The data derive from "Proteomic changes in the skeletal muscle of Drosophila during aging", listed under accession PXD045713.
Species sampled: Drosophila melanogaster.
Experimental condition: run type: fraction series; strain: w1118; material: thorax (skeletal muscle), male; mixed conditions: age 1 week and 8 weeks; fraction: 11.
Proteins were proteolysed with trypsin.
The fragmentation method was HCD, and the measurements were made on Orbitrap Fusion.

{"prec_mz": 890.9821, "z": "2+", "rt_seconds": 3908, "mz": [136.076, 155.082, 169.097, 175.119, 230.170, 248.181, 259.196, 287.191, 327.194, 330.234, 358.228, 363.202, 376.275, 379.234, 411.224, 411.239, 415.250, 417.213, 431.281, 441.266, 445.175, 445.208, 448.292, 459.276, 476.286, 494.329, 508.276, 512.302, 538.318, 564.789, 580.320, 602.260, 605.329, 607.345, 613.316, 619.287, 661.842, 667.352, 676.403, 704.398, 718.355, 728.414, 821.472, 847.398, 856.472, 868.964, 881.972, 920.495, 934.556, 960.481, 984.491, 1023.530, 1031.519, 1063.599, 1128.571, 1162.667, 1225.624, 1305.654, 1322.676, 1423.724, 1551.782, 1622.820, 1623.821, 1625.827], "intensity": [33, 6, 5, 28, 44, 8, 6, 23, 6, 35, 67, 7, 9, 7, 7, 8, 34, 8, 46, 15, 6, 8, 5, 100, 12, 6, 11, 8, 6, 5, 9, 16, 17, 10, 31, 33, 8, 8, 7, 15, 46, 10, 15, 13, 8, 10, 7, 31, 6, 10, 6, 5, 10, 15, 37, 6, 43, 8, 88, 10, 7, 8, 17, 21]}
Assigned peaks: 459.276 (b3); 1322.676 (y12); 358.228 (b2); 431.281 (a3); 718.355 (y6); 230.170 (intact tag); 1225.624 (y11); 1128.571 (y10); 330.234 (a2); 619.287 (y5); 613.316 (y11++); 175.119 (y1); 287.191 (b1); 605.329 (PPPAIE internal); 602.260 (y5-NH3); 821.472 (b7); 441.266 (b3-H2O); 1063.599 (b9); 847.398 (y7); 476.286 (PPPAI internal); 508.276 (PPAIE internal); 607.345 (PPAIEV internal); 1423.724 (y13); 1031.519 (y9); 960.481 (y8); 661.842 (y12++); 1305.654 (y12-NH3); 363.202 (PPPA internal); 881.972 (precursor-H2O++); 379.234 (PPAI internal); 411.224 (PAIE internal); 538.318 (b4-H2O); 1162.667 (b10); 259.196 (a1); 934.556 (b8); 445.175 (PSME internal); 564.789 (y10++); 169.097 (PA internal)
Ranking:
1) (tmt)-GATPPPAIEVPSMER, 0.90
Calculated mass: 1779.9392 Da
Mass error: +5.9 ppm
Matched intensity: 74%
Cleavages seen: 11 of 14
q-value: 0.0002
Order taken from the database: P11-E14